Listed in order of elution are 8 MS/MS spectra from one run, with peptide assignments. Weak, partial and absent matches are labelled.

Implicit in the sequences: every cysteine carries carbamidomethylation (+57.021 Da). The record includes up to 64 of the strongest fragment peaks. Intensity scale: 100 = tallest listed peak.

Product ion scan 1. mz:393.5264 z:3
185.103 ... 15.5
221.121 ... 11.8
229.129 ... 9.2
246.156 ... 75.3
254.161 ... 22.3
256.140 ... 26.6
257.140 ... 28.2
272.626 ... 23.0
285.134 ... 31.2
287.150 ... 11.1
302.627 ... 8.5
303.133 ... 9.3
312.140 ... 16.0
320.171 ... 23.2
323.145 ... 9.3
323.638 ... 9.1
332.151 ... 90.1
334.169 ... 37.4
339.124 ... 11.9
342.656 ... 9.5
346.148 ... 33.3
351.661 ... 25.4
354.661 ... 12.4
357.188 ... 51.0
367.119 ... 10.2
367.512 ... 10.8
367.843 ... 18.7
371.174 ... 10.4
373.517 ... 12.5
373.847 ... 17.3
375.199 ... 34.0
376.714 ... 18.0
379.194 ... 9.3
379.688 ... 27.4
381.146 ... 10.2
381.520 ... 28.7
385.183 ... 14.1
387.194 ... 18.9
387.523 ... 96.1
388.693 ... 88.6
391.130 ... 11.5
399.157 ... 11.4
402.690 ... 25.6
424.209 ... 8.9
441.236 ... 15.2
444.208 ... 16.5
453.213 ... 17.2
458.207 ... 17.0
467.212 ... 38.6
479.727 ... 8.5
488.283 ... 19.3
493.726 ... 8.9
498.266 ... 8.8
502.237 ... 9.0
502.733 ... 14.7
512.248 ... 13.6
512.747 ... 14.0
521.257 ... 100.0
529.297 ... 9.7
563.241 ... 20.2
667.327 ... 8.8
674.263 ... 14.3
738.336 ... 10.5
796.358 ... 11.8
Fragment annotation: 246.156 [y2], 375.199 [y3], 488.283 [y4], 738.336 [y6], 521.257 [y8++], 285.134 [b2], 441.236 [b3], 221.121 [b3++], 346.148 [b5++], 402.690 [b6++], 467.212 [b7++], 502.733 [b8++], 229.129 [y2-NH3], 357.188 [y3-H2O], 312.140 [y5-H2O++], 512.248 [y8-H2O++], 512.747 [y8-NH3++], 424.209 [b3-NH3], 674.263 [b5-NH3], 458.207 [b7-H2O++], 493.726 [b8-H2O++], 257.140 [a2], 387.523 [prec-H2O+++], 254.161 [internal RP]
Candidate: HFRPELEAR and an aluminium ion in place of three protons (+23.958 Da), position not fixed by the fragments
Chance of being right: 90%
Not ruled out: -
Observed mass: 1177.557 Da

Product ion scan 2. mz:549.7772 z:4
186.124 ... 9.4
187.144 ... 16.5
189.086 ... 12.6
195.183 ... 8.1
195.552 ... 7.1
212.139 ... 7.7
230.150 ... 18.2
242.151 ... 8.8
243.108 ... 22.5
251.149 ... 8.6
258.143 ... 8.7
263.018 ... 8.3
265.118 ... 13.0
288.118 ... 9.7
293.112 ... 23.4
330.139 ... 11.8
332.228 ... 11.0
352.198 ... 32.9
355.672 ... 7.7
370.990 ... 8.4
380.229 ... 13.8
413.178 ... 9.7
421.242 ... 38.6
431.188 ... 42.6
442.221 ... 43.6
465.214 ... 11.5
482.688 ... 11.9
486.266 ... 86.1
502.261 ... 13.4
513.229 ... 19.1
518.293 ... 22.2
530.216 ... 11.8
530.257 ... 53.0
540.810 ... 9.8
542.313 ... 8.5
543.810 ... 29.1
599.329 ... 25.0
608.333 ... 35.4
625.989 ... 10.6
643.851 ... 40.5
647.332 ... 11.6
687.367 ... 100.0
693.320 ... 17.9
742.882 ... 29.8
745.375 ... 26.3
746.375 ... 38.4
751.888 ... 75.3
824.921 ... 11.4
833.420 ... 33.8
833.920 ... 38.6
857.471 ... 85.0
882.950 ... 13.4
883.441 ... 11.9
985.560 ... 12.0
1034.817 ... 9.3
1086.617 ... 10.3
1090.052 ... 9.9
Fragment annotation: 332.228 [y3], 518.293 [y5], 647.332 [y6], 857.471 [y8], 985.560 [y9], 1086.617 [y10], 543.810 [y10++], 608.333 [y11++], 643.851 [y12++], 687.367 [y13++], 751.888 [y14++], 833.420 [y15++], 882.950 [y16++], 189.086 [b2], 431.188 [b4], 530.257 [b5], 693.320 [b6], 599.329 [y11-H2O++], 742.882 [y14-H2O++], 413.178 [b4-H2O], 513.229 [b5-NH3], 502.261 [a5], 186.124 [internal GK], 212.139 [internal TK-H2O], 230.150 [internal TK], 243.108 [internal NQ], 265.118 [internal YE-CO], 288.118 [internal ESA], 293.112 [internal YE], 330.139 [internal SNQ], 833.920 [y15++ isotope]
Candidate: TSNQVYESAETKPLEGEGKK with an M+1 precursor
Chance of being right: 99%
Not ruled out: -
PTMs: none
Share of listed intensity explained: 65%
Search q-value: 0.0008
Observed mass: 2195.080 Da (M+1 peak)

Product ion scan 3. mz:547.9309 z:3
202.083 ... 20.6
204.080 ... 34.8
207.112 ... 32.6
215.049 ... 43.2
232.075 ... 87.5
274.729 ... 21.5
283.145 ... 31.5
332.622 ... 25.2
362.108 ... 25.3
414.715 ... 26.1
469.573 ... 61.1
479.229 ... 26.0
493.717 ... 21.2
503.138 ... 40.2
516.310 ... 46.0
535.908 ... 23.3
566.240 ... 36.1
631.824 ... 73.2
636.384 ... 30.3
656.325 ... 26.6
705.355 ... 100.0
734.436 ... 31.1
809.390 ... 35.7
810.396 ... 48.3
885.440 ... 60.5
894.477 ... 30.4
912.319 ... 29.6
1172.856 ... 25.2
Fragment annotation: 885.440 [y7], 631.824 [y10++], 705.355 [y11++], 232.075 [b2], 204.080 [a2]
Candidate: ACFYTLTQHKDEK with an M+1 precursor
Chance of being right: 90%
Not ruled out: -
PTMs: only the fixed ones
Share of listed intensity explained: 33%
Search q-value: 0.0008
Observed mass: 1640.771 Da (M+1 peak)

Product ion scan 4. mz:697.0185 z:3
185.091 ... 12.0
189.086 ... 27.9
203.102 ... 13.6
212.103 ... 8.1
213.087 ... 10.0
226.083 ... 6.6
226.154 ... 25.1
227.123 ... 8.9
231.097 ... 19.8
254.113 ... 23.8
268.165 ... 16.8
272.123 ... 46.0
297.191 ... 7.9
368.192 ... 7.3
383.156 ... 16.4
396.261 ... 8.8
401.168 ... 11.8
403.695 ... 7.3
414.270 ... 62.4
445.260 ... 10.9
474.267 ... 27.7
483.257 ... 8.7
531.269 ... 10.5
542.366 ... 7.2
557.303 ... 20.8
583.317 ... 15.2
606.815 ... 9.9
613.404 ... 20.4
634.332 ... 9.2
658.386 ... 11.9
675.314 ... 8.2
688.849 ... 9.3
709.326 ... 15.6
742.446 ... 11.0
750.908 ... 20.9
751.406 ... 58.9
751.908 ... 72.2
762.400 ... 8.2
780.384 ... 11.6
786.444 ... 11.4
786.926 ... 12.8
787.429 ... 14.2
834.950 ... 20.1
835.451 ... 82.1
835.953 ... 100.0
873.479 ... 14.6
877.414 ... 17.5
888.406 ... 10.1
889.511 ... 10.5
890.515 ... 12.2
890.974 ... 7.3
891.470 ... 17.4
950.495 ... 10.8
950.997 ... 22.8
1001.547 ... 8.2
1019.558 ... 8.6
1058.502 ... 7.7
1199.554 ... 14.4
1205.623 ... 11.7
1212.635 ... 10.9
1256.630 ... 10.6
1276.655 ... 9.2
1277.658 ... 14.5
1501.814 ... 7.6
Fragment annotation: 474.267 [y4], 658.386 [y6], 786.444 [y7], 873.479 [y8], 1001.547 [y9], 1212.635 [y11], 606.815 [y11++], 709.326 [b6], 403.695 [b7++], 877.414 [b8], 1199.554 [b11-NH3]
Candidate: HNISQEPAPNQSQALPTTR
Chance of being right: 90%
Not ruled out: -
PTMs: none
Share of listed intensity explained: 13%
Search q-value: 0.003
Observed mass: 2088.034 Da

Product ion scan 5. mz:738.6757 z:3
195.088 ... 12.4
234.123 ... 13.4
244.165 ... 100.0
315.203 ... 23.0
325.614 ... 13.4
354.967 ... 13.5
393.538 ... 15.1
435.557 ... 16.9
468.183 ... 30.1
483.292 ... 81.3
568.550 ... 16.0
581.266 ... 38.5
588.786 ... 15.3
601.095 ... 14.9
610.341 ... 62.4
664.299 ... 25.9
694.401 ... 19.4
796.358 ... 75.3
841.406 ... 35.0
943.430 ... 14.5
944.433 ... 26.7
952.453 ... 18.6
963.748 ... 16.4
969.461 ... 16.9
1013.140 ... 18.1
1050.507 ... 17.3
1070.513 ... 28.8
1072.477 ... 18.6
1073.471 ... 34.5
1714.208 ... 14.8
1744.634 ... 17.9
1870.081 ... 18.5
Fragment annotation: 244.165 [y2], 315.203 [y3], 483.292 [y5], 841.406 [y8], 969.461 [y9], 1070.513 [y10], 195.088 [b2], 468.183 [b5], 581.266 [b6], 796.358 [b8], 943.430 [b9], 1072.477 [b10], 664.299 [b7-H2O], 944.433 [b9 isotope]
Candidate: HGGTDLTNFEATQDQDPAAPK with an M+1 precursor
Chance of being right: 99%
Not ruled out: -
PTMs: none
Share of listed intensity explained: 60%
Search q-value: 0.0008
Observed mass: 2213.005 Da (M+1 peak)

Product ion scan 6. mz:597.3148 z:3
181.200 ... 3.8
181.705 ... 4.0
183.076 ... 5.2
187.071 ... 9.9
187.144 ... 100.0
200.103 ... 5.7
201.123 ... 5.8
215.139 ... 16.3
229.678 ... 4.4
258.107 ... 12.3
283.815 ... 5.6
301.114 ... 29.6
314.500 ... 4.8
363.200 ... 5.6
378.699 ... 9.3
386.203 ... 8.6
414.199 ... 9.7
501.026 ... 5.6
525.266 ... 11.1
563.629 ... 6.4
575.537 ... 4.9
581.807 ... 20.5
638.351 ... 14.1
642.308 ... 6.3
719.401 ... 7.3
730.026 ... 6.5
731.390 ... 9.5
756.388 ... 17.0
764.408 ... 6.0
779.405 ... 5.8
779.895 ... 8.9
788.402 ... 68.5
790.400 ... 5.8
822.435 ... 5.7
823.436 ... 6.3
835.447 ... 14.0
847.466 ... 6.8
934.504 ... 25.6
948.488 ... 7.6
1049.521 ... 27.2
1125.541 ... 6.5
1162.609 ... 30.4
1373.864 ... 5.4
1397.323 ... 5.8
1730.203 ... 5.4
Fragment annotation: 363.200 [y3], 719.401 [y6], 847.466 [y7], 934.504 [y8], 1049.521 [y9], 525.266 [y9++], 1162.609 [y10], 581.807 [y10++], 638.351 [y11++], 731.390 [y13++], 788.402 [y14++], 563.629 [y15+++], 215.139 [b2], 386.203 [b4], 779.405 [y14-H2O++], 779.895 [y14-NH3++], 756.388 [b14-NH3++], 187.144 [a2], 187.071 [internal GQ[Deamidated]], 301.114 [internal NGQ[Deamidated]], 414.199 [internal LNGQ[Deamidated]]
Candidate: TLNGQ[Deamidated]IIDSQLDKTSR
Chance of being right: 60%
Not ruled out: TLN[Deamidated]GQIIDSQLDKTSR, probability 30%
Observed mass: 1788.923 Da

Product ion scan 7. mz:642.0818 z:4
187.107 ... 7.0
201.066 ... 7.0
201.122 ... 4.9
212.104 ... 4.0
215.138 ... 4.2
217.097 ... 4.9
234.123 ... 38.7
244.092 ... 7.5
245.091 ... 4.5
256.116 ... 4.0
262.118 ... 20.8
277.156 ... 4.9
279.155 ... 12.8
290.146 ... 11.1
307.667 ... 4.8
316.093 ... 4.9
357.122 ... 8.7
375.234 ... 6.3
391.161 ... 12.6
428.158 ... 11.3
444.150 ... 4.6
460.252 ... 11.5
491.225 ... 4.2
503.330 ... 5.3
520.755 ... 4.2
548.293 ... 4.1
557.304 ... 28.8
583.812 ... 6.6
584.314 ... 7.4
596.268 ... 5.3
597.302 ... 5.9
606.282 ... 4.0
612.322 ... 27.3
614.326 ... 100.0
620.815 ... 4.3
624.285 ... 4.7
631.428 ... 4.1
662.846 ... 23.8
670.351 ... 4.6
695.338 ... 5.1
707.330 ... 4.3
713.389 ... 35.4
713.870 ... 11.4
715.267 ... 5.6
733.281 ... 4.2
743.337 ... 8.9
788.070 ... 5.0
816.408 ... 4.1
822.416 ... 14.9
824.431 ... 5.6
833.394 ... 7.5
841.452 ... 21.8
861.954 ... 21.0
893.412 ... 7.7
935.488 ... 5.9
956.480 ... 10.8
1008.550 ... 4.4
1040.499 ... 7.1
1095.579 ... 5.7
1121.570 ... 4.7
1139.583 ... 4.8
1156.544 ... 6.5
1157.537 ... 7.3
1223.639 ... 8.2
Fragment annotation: 375.234 [y3], 503.330 [y4], 631.428 [y5], 1008.550 [y8], 1095.579 [y9], 548.293 [y9++], 583.812 [y10++], 1223.639 [y11], 612.322 [y11++], 662.846 [y12++], 861.954 [y16++], 935.488 [y17++], 822.416 [y22+++], 187.107 [b2], 695.338 [b6], 1040.499 [b9], 520.755 [b9++], 1139.583 [b10], 620.815 [b11++], 1121.570 [b10-H2O], 584.314 [y10++ isotope]
Candidate: VSEELHFPTVTTGASDDFKKVTR with an M+1 precursor
Chance of being right: 99%
Not ruled out: -
PTMs: none
Share of listed intensity explained: 27%
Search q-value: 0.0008
Observed mass: 2564.298 Da (M+1 peak)

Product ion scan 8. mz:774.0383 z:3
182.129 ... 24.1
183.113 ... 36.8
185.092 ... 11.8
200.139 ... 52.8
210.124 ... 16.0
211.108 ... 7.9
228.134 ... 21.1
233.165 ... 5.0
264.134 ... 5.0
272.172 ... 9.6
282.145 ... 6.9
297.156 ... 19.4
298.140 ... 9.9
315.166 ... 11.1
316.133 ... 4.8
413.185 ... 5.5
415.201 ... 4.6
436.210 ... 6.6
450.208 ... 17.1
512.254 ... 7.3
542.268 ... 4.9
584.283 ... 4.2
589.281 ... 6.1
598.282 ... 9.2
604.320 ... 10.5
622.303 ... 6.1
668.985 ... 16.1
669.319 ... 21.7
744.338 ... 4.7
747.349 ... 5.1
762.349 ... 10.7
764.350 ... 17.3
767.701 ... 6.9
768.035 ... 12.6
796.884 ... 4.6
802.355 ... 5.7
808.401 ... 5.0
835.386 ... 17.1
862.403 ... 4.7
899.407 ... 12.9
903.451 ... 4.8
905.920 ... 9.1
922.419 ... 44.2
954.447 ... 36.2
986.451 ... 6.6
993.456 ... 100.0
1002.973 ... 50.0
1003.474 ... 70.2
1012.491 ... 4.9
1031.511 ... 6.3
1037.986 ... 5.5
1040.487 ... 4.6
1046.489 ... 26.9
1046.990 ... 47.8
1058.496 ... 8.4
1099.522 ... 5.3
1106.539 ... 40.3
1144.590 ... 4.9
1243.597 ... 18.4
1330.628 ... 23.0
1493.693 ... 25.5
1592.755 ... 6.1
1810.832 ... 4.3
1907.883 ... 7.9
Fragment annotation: 272.172 [y2], 604.320 [y5], 764.350 [y6], 835.386 [y7], 922.419 [y8], 993.456 [y9], 1106.539 [y10], 1243.597 [y11], 622.303 [y11++], 1330.628 [y12], 1493.693 [y13], 747.349 [y13++], 1592.755 [y14], 796.884 [y14++], 862.403 [y15++], 1810.832 [y16], 905.920 [y16++], 1907.883 [y17], 954.447 [y17++], 1002.973 [y18++], 668.985 [y18+++], 1046.489 [y19++], 228.134 [b2], 315.166 [b3], 210.124 [b2-H2O], 211.108 [b2-NH3], 297.156 [b3-H2O], 298.140 [b3-NH3], 808.401 [b8-H2O], 1058.496 [b10-H2O], 598.282 [b11-H2O++], 200.139 [a2], 767.701 [prec-H2O+++], 768.035 [prec-NH3+++], 185.092 [internal SP], 264.134 [internal SPP-H2O], 282.145 [internal SPP], 316.133 [internal PSM], 413.185 [internal PPSM], 415.201 [internal PSMV], 512.254 [internal PPSMV], 669.319 [y18+++ isotope], 1003.474 [y18++ isotope], 1046.990 [y19++ isotope]
Candidate: QVSPPSMVYSHIASACGFQPR with an M+1 precursor
Chance of being right: 99%
Not ruled out: -
PTMs: only the fixed ones
Share of listed intensity explained: 82%
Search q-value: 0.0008
Observed mass: 2319.093 Da (M+1 peak)

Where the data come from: The sample comes from Thermochaetoides thermophila. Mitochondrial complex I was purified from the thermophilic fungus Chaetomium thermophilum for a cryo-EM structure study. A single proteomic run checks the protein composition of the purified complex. Recorded for this sample: material: purified mitochondrial complex I. The digestion used trypsin. Peptides were fragmented with HCD and the spectra were recorded on Orbitrap Fusion Lumos.